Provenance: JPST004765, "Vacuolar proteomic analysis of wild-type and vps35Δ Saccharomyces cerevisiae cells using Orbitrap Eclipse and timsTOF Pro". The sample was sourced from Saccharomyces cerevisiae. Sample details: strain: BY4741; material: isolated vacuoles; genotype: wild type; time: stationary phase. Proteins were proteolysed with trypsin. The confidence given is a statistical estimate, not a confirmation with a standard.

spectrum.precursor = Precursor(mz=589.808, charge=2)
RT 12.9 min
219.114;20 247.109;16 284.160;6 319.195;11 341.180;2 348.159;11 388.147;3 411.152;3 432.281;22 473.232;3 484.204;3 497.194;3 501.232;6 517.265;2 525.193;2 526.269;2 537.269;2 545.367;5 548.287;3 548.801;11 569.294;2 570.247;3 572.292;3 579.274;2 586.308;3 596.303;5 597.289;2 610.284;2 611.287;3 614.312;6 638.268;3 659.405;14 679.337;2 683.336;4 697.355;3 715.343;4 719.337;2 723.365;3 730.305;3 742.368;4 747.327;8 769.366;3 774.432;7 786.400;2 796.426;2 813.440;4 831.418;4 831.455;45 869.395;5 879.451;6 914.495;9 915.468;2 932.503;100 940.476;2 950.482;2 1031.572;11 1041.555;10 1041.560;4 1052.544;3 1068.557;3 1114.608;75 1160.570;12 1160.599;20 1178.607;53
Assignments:
319.195: y3
432.281: y4
545.367: y5
659.405: y6
774.432: y7
831.455: y8
932.503: y9
1031.572: y10
247.109: b2
348.159: b3
747.327: b7
813.440: y8-18
914.495: y9-18
915.468: y9-17
284.160: b3-64
341.180: b4-64
570.247: b6-64
683.336: b7-64
730.305: b7-17
219.114: a2
719.337: a7
1178.607: parent
388.147: internal TGDN
Peptide call: M(ox)VTGDNILTAK (99%)
PTMs: oxidation on M1
Formula: C49H87N13O18S
Share of listed intensity explained: 60%
Backbone bonds with an ion: 8 of 10
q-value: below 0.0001
From protein: Calcium-transporting ATPase 2 (PMC1, P38929)
Protein's organism: Saccharomyces cerevisiae